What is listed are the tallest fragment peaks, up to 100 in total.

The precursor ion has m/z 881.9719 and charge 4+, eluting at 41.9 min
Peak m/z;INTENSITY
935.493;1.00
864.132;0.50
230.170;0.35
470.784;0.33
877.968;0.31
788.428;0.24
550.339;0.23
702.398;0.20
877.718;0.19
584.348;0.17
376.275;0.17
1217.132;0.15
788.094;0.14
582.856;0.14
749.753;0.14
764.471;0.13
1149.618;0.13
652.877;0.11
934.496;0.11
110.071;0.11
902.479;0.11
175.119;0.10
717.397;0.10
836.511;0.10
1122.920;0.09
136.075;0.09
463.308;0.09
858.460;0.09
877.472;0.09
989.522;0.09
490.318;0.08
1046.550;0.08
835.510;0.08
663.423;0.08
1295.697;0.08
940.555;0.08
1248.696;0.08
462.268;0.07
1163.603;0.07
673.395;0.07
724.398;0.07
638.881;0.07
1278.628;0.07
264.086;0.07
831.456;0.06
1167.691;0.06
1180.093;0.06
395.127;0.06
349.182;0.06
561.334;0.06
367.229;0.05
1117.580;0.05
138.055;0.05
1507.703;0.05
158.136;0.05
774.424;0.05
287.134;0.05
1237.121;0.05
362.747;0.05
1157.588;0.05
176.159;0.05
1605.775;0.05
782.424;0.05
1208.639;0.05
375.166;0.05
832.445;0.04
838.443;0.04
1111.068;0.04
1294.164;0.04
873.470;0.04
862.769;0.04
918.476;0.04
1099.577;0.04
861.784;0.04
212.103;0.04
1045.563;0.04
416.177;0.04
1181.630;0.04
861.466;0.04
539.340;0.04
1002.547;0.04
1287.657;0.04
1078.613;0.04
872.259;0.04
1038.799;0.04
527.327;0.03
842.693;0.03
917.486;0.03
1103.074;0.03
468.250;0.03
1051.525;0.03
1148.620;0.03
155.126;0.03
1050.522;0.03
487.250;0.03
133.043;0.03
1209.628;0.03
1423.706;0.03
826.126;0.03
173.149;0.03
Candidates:
1) [TMT6plex]-HK[TMT6plex]TDLNHENLK[TMT6plex]GGDDLDPNYVLSSR | 99%
Chemical formula: C144[13C]12H249N40[15N]3O49; Theoretical neutral mass: 3523.8628 Da; Intensity explained: 61%; Cleavages seen: 19 of 24; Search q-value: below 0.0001; Source protein: Creatine kinase M-type (Ckm, P07310); Location: 106-130; Organism: Mus musculus; Stretches of unproven order: T3-D4, L10-K11, G12-D14
Annotation:
935.493 y8
864.132 b17^3
230.170 intact tag
470.784 b4^2
877.968 precursor-17^4 iso1
788.428 b15^3 iso1
877.718 precursor-17^4
584.348 b6^2
788.094 b15^3
749.753 b14^3
652.877 b7^2
934.496 b19^3
110.071 Imm-H
175.119 y1
717.397 b8^2
136.075 Imm-Y
877.472 precursor-18^4
989.522 y16^2
1046.550 y17^2
1295.697 b17^2
940.555 b4
462.268 y4
1163.603 y10
673.395 b11^3
724.398 y6
1278.628 y11
1167.691 b6
349.182 y3
561.334 y5
367.229 b1
1117.580 b24^3
1507.703 y14
774.424 b9^2
362.747 b2^2
375.166 internal-PNY
838.443 y7
1111.068 y18^2
918.476 y8-17
212.103 internal-PN
1181.630 b15^2
527.327 b5^2
917.486 y8-18
468.250 y8^2
1051.525 y9 iso1
1050.522 y9

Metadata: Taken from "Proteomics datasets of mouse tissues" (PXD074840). The sample analysed here came from Mus musculus. Conditions of this sample: strain: C57BL/6N; sex: male and female mixed in TMT set. Digested with trypsin. Spectra were acquired by HCD fragmentation; the instrument was Orbitrap Exploris 240.